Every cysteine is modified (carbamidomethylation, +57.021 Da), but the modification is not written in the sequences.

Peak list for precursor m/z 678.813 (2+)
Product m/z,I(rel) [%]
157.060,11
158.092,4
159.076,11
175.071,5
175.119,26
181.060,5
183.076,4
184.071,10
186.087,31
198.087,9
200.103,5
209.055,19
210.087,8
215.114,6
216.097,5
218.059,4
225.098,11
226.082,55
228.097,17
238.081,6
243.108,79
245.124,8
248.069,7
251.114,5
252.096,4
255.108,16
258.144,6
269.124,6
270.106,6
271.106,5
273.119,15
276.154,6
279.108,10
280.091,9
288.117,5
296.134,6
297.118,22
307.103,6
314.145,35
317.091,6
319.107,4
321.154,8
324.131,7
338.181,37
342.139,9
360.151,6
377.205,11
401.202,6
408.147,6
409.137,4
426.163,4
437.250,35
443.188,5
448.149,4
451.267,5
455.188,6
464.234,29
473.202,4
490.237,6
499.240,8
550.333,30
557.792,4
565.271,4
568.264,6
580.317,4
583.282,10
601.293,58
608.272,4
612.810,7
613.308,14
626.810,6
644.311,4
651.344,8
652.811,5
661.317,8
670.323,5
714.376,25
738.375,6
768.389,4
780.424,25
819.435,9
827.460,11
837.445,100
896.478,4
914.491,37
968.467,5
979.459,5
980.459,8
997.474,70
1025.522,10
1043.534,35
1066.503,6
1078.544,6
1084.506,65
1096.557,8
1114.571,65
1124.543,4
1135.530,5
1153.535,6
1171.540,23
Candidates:
1. GGASSCGTEIVYR [high]
Modifications: only the fixed ones
Chemical formula: C55H89N17O21S
Theoretical neutral mass: 1355.6140 Da
Explained intensity: 41%
Bond coverage: 9 of 12
Protein: Endolytic murein transglycosylase (mltG, Q5LR61)
Protein positions: 106-118
Taxon: Ruegeria pomeroyi
Interpreted peaks: 158.092 [a3], 175.119 [y1], 186.087 [b3], 198.087 [GAS-H2O internal], 216.097 [GAS internal], 245.124 [a4], 255.108 [b4-H2O], 270.106 [GTE-H2O internal], 273.119 [b4], 288.117 [GTE internal], 319.107 [CGT internal], 321.154 [y2-NH3], 338.181 [y2], 342.139 [b5-H2O], 360.151 [b5], 401.202 [GTEI internal], 437.250 [y3], 448.149 [CGTE internal], 490.237 [y8-H2O++], 499.240 [y8++], 550.333 [y4], 780.424 [y6], 819.435 [y7-H2O], 837.445 [y7], 979.459 [y8-H2O], 997.474 [y8], 1066.503 [y9-H2O], 1084.506 [y9], 1153.535 [y10-H2O], 1171.540 [y10]
Another precursor seems to contribute: NQAESLIHSTEK, 2+, precursor 678.84. Ions: 243.108 [b2], 276.154 [y2], 314.145 [b3], 377.205 [y3], 443.188 [b4], 464.234 [y4], 601.293 [y5], 714.376 [y6], 827.460 [y7], 914.491 [y8], 1043.534 [y9], 1114.571 [y10]

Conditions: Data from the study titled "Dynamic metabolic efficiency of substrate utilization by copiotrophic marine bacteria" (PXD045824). Species in the dataset: Alteromonas macleodii and Ruegeria pomeroyi DSS-3. Sample conditions: strain: DSS-3; material: cells; medium: acetate. The proteins were cleaved with trypsin. Acquisition instrument: Orbitrap Fusion.